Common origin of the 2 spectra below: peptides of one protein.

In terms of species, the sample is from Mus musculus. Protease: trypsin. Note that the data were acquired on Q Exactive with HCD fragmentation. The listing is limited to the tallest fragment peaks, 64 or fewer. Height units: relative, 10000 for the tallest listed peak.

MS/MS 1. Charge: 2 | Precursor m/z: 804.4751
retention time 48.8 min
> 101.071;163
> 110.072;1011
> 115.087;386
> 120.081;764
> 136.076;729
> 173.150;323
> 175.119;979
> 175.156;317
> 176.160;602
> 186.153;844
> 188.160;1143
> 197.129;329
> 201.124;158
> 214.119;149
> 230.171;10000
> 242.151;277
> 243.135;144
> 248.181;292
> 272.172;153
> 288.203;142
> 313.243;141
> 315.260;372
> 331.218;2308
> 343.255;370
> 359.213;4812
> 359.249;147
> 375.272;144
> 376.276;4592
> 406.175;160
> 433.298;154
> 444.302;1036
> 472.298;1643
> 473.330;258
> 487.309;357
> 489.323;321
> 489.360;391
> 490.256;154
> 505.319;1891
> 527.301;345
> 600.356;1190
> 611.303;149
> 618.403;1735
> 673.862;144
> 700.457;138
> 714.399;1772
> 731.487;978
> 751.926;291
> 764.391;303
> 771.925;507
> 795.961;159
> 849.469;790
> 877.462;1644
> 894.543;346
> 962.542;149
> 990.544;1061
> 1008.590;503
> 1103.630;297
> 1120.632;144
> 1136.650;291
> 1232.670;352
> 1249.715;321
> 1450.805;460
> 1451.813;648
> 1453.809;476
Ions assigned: 376.276 [y1 +K(tmt)], 505.319 [y2 +E], 618.403 [y3 +L], 731.487 [y4 +I], 894.543 [y5 +Y], 1008.590 [y6 +N], 1136.650 [y7 +Q], 359.213 [b1 +(tmt)-E], 472.298 [b2 +I], 600.356 [b3 +Q], 714.399 [b4 +N], 877.462 [b5 +Y], 990.544 [b6 +I], 1103.630 [b7 +L], 1232.670 [b8 +E], 359.249 [y1-NH3], 487.309 [y2-H2O], 331.218 [a1], 444.302 [a2], 849.469 [a5], 795.961 [precursor-NH3 2+], 242.151 [internal-IQ], 243.135 [internal-LE], 406.175 [internal-QNY], 101.071 [immonium Q], 136.076 [immonium Y], 230.171 [whole tag]
Likeliest peptide: (tmt)-EIQNYILEK(tmt)
ID confidence: secure, 99%

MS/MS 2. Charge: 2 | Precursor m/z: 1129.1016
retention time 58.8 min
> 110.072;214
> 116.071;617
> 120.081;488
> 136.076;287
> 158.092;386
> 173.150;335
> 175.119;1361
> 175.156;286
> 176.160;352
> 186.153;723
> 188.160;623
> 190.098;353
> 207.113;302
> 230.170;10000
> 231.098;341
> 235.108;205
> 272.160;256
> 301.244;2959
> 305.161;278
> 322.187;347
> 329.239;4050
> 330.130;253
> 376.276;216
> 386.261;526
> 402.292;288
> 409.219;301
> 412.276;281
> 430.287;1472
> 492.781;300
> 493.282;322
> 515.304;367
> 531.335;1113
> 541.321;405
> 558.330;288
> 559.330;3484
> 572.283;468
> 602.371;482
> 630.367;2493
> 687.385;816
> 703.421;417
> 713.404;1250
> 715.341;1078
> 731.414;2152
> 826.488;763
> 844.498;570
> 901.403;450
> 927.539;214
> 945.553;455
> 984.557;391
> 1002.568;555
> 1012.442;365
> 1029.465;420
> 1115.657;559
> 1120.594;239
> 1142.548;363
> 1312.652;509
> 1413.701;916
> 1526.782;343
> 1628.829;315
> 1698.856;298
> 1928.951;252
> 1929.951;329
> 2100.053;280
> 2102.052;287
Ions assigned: 175.119 [y1 +R], 322.187 [y2 +F], 409.219 [y3 +S], 572.283 [y4 +Y], 715.341 [y5 +E(me)], 901.403 [y7 +GE], 1029.465 [y8 +Q], 1142.548 [y9 +I], 1312.652 [y11 +GL], 1413.701 [y12 +T], 1526.782 [y13 +I], 1698.856 [y15 +AT], 1928.951 [y17 +TE], 329.239 [b1 +(tmt)-V], 430.287 [b2 +T], 559.330 [b3 +E], 630.367 [b4 +A], 731.414 [b5 +T], 844.498 [b6 +I], 945.553 [b7 +T], 1002.568 [b8 +G], 1115.657 [b9 +L], 158.092 [y1-NH3], 305.161 [y2-NH3], 1012.442 [y8-NH3], 412.276 [b2-H2O], 541.321 [b3-H2O], 713.404 [b5-H2O], 826.488 [b6-H2O], 927.539 [b7-H2O], 984.557 [b8-H2O], 301.244 [a1], 402.292 [a2], 531.335 [a3], 602.371 [a4], 703.421 [a5], 1120.594 [precursor-NH3 2+], 207.113 [internal-SF-CO], 231.098 [internal-TE], 235.108 [internal-SF], 272.160 [internal-ITG], 330.130 [internal-GEE(me)], 120.081 [immonium F], 136.076 [immonium Y], 230.170 [whole tag], 1929.951 [y17 M+1]
Likeliest peptide: (tmt)-VTEATITGLIQGEE(me)YSFR
ID confidence: probable, 85%

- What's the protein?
  Titin (Ttn, A2ASS6).